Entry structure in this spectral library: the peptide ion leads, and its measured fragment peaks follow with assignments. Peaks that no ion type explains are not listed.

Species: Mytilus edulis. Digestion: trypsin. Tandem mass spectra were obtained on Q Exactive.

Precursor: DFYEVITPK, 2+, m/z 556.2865
84.045 : 116 "imm. E-H2O"
84.081 : 187 "imm. K-NH3"
86.097 : 910 "imm. L/I"
102.055 : 109 "imm. E"
120.080 : 749 "imm. F"
129.102 : 209 "y1-H2O"
130.086 : 103 "y1-NH3"
136.075 : 639 "imm. Y"
147.112 : 216 "y1"
187.143 : 64 "int IT-CO"
215.139 : 104 "int IT"
226.154 : 81 "y2-H2O"
235.107 : 999 "a2"
244.165 : 536 "y2"
263.102 : 167 "b2"
265.117 : 97 "int YE-CO"
293.112 : 240 "int YE"
345.212 : 258 "y3"
392.180 : 122 "int YEV"
686.408 : 179 "y6"
849.471 : 189 "y7"
Posterior probability: 99%

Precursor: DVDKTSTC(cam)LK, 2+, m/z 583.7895
84.081 : 592 "imm. K-NH3"
86.097 : 277 "imm. L/I"
129.102 : 962 "y1-H2O"
130.086 : 206 "y1-NH3"
133.043 : 101 "imm. C(cam)"
147.113 : 477 "y1"
187.107 : 999 "a2"
215.102 : 164 "b2"
244.128 : 264 "int DK"
260.196 : 110 "y2"
419.229 : 75 "y7^2+"
420.226 : 120 "y3"
467.736 : 88 "y8-H2O^2+"
476.738 : 161 "y8^2+"
521.274 : 116 "y4"
559.269 : 73 "b5"
608.306 : 291 "y5"
691.340 : 96 "y6-H2O"
709.354 : 628 "y6"
837.447 : 194 "y7"
952.474 : 380 "y8"
Posterior probability: 99%

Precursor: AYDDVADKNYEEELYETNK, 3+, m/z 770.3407
207.112 : 999 "a2"
231.061 : 86 "int DD"
235.107 : 280 "b2"
244.129 : 169 "y2-NH3"
259.092 : 87 "int EE"
261.156 : 222 "y2"
279.096 : 140 "int YD"
293.113 : 129 "int YE"
330.130 : 184 "int DDV"
350.133 : 151 "b3"
362.203 : 391 "y3"
401.167 : 124 "int DDVA"
465.156 : 194 "b4"
473.236 : 134 "y4-H2O"
491.245 : 300 "y4"
564.235 : 95 "b5"
636.303 : 141 "y5-H2O"
654.307 : 593 "y5"
767.393 : 309 "y6"
896.437 : 264 "y7"
992.423 : 106 "b9"
993.434 : 114 "b9 isotope"
1025.481 : 251 "y8"
1037.952 : 99 "y17^2+"
1038.453 : 152 "y17^2+ isotope"
1154.519 : 220 "y9"
1317.563 : 192 "y10"
1431.643 : 162 "y11"
Posterior probability: 99%